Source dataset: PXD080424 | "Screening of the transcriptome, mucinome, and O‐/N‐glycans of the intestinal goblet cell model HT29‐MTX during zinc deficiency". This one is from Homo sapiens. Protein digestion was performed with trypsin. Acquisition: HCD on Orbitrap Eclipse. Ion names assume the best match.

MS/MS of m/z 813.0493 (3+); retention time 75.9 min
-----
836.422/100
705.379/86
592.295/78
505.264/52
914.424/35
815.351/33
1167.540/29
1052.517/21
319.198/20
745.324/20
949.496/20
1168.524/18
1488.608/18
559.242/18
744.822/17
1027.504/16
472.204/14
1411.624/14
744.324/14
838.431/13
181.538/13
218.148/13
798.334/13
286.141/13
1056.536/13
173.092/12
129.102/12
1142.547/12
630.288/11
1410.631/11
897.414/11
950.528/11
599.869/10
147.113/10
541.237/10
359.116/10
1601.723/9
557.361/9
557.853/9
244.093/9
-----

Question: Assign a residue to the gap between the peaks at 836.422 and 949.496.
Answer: Subtraction gives 113.074, which matches the residue mass of leucine or isoleucine (L/I) (113.084).

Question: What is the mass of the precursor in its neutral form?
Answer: Subtract 1.00728 from the m/z and multiply the result by 3: 2436.126 Da.

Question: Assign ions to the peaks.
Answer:
y1 +K 147.11
y2 +A 218.15
y3 +T 319.20
y5 +GE 505.26
y6 +S 592.30
y7 +L 705.38
y8 +M 836.42
y9 +I 949.50
y10 +C 1052.52
y11 +D 1167.54
y14 +DGA 1410.63
b6 559.24
b8 +AN 744.32
b9 +A 815.35
b10 +V 914.42
b11 +L 1027.50
b12 +D 1142.55
b16 1488.61
b17 +I 1601.72
y1-H2O 129.10
b9-NH3 798.33
a2 173.09
int. DGA 244.09
int. DVA 286.14
y14+i 1411.62

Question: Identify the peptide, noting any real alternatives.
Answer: AEGSDVANAVLDGADCIMLSGETAK
Confidence in the match: near certain, 99%

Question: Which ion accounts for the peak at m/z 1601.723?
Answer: The ion b17 accounts for m/z 1601.723: the first 17 residues (AEGSDVANAVLDGADCI), charge 1+.